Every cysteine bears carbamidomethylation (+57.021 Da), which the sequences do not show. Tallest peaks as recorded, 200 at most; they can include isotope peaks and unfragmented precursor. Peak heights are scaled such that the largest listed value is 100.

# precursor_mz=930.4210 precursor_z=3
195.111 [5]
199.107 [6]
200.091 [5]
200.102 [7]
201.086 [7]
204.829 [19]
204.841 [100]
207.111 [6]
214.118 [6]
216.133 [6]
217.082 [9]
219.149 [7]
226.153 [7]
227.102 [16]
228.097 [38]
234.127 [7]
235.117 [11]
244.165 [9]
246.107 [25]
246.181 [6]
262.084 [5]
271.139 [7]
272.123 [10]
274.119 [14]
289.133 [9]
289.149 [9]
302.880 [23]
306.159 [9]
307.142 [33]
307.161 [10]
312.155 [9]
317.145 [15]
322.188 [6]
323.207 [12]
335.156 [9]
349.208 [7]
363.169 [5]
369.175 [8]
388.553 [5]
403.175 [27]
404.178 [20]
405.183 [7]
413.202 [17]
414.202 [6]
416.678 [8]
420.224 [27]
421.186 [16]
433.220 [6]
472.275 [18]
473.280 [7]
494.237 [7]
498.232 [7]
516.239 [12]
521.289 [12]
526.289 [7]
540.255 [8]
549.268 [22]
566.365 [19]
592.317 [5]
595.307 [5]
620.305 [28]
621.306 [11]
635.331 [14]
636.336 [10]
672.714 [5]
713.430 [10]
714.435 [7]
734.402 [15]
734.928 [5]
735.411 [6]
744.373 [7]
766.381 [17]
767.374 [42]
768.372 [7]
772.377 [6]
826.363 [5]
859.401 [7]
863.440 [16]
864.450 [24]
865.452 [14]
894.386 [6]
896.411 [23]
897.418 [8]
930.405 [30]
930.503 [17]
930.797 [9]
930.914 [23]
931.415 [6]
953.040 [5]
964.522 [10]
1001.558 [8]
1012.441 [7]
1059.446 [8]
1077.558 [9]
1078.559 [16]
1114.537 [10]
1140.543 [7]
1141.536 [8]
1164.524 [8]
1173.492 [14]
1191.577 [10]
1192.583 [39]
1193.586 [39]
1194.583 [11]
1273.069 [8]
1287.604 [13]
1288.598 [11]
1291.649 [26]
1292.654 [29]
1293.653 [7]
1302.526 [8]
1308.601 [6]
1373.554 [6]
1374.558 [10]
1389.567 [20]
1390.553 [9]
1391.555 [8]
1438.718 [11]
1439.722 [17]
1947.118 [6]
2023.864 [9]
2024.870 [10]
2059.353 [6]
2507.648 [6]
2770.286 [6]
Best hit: SSAAQAIHPGYGFLSENM(diox)EFAELCK 0.90
Mods: dioxidation on M18; Theoretical neutral mass: 2788.2473 Da; Mass error: -2.2 ppm; Explained intensity: 31%; Cleavages seen: 17 of 24; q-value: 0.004; Source protein: Methylcrotonoyl-CoA carboxylase subunit alpha, mitochondrial (Mccc1, Q99MR8); Location: 115-139
Fragment matches:
228.10 → b3-H2O
246.11 → b3
271.14 → AAQ internal
289.13 → y2-H2O
289.15 → a4
307.14 → y2
317.15 → b4
322.19 → AIH internal
420.22 → y3
498.23 → b6-H2O
516.24 → b6
549.27 → y4
620.31 → y5
621.31 → y5 iso1
744.37 → b15²⁺
766.38 → b8
767.37 → y6
768.37 → y6 iso1
863.44 → b9
896.41 → y7
897.42 → y7 iso1
1012.44 → y17²⁺
1059.45 → y8
1140.54 → b12
1141.54 → b12 iso1
1164.52 → y20-NH3²⁺
1173.49 → y9
1287.60 → b13
1288.60 → b13 iso1
1302.53 → y10
1389.57 → y11
2023.86 → y17
2024.87 → y17 iso1

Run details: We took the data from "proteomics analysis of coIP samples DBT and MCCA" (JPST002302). Derived from Mus musculus. The sample: genotype: wild type; treatment: anti-MCCA antibody pull-down. The sample was digested using trypsin. Instrument: Q Exactive (fragmentation by HCD).